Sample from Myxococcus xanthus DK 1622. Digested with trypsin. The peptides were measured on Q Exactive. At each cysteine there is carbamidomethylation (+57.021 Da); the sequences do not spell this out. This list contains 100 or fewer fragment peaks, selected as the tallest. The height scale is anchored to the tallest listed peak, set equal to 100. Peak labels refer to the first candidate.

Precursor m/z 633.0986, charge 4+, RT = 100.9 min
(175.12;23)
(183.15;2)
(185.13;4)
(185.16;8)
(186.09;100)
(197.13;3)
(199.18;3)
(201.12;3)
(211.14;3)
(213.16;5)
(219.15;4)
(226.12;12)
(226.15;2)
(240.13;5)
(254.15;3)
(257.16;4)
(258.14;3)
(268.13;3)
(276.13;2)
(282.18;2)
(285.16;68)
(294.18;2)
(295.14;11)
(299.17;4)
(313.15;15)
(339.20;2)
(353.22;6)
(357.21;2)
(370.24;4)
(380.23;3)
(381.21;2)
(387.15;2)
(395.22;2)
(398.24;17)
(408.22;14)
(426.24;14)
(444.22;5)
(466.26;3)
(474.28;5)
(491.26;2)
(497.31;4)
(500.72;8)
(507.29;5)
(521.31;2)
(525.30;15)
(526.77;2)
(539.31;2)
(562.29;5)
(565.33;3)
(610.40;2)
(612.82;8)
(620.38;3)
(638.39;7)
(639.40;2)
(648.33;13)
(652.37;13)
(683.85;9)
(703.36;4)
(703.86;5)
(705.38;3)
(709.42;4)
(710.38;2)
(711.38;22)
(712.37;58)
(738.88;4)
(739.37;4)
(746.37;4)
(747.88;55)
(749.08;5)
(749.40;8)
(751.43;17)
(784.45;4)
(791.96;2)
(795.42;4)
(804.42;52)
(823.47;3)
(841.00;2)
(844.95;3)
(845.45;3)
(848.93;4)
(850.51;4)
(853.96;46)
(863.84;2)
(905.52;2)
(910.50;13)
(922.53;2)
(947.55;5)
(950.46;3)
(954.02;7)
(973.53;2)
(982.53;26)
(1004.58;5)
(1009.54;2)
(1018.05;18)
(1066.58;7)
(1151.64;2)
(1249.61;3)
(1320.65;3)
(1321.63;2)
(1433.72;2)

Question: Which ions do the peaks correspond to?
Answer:
| m/z | ion |
|---|---|
| 175.12 | y1 |
| 183.15 | int LP-CO |
| 185.13 | int LA |
| 185.16 | int VL-CO |
| 186.09 | b2 |
| 201.12 | int SI |
| 211.14 | int LP |
| 213.16 | int VL |
| 226.12 | int PAG |
| 240.13 | int GSI-H2O |
| 257.16 | a3 |
| 258.14 | int GSI |
| 268.13 | b3-NH3 |
| 282.18 | int LPA |
| 285.16 | b3 |
| 313.15 | int PAGS |
| 339.20 | int LPAG |
| 357.21 | int GSIV |
| 370.24 | a4 |
| 380.23 | b4-H2O |
| 381.21 | b4-NH3 |
| 398.24 | b4 |
| 426.24 | int PAGSI |
| 444.22 | y4 |
| 491.26 | y8^2+ |
| 525.30 | int PAGSIV |
| 526.77 | y9^2+ |
| 562.29 | y10^2+ |
| 612.82 | y11^2+ |
| 648.33 | y12^2+ |
| 683.85 | y13^2+ |
| 703.36 | y14-H2O^2+ |
| 703.86 | y14-NH3^2+ |
| 711.38 | y22^3+ |
| 712.37 | y14^2+ |
| 738.88 | y15-H2O^2+ |
| 739.37 | y15-NH3^2+ |
| 747.88 | y15^2+ |
| 749.08 | y23^3+ |
| 795.42 | y16-H2O^2+ |
| 804.42 | y16^2+ |
| 823.47 | b9 |
| 844.95 | y17-H2O^2+ |
| 845.45 | y17-NH3^2+ |
| 853.96 | y17^2+ |
| 905.52 | b10-NH3 |
| 910.50 | y18^2+ |
| 922.53 | b10 |
| 954.02 | y19^2+ |
| 973.53 | y20-H2O^2+ |
| 982.53 | y20^2+ |
| 1009.54 | y21-NH3^2+ |
| 1018.05 | y21^2+ |
| 1066.58 | y22^2+ |

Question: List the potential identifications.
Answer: GQVLPAGSIVLAGAATAAHMLRPGDR - 99%
Probably co-isolated: VFQEEIFGPVVSVATFK [z=3] - y2 294.18, y5 565.33, y6 652.37, b6 746.37, y7 751.43, y9 947.55, b8 950.46, y10 1004.58